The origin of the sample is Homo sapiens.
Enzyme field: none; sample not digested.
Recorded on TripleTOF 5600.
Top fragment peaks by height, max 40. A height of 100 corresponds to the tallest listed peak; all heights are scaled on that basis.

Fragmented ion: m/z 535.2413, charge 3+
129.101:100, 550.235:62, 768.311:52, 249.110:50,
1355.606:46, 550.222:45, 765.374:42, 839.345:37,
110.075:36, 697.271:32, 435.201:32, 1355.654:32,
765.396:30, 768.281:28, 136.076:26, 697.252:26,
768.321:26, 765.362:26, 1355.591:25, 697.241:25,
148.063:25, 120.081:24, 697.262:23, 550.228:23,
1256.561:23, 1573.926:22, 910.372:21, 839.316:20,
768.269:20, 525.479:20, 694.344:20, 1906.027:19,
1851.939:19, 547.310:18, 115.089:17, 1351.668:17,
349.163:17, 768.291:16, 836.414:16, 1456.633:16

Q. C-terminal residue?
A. Glutamate (E).

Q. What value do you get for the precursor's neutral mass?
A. 1602.702 Da, obtained as 3 × (m/z − 1.00728).

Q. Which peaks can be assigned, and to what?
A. y(1)+ +E = 148.063; y(2)+ +T = 249.110; y(5)+ +KAV = 547.310; y(6)+ +M[+15.9949] = 694.344; y(7)+ +A = 765.374; b(3)+ +RYD = 435.201; b(4)+ +D = 550.228; b(7)+ +MAS = 839.345; b(8)+ +A = 910.372; b(11)+ +M[+15.9949]KA = 1256.561; b(12)+ +V = 1355.606; b(13)+ +T = 1456.633; imm. Y = 136.076

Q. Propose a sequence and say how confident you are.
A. RYDDMASAM[+15.9949]KAVTE
Estimated probability: 85%
Could also be: RYDDM[+15.9949]ASAMKAVTE - 10%
Too few site-determining ions to place the modification firmly.

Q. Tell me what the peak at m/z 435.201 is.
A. The ion b(3)+ gives the peak at m/z 435.201; it corresponds to the first 3 residues (RYD), charge 1+.

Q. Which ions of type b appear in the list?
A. b3, b4, b7, b8, b11, b12 and b13.

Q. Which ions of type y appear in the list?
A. y1, y2, y5, y6 and y7.

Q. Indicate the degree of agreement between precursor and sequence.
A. Using the theoretical m/z of 535.2412, one obtains an error of +0.2 ppm.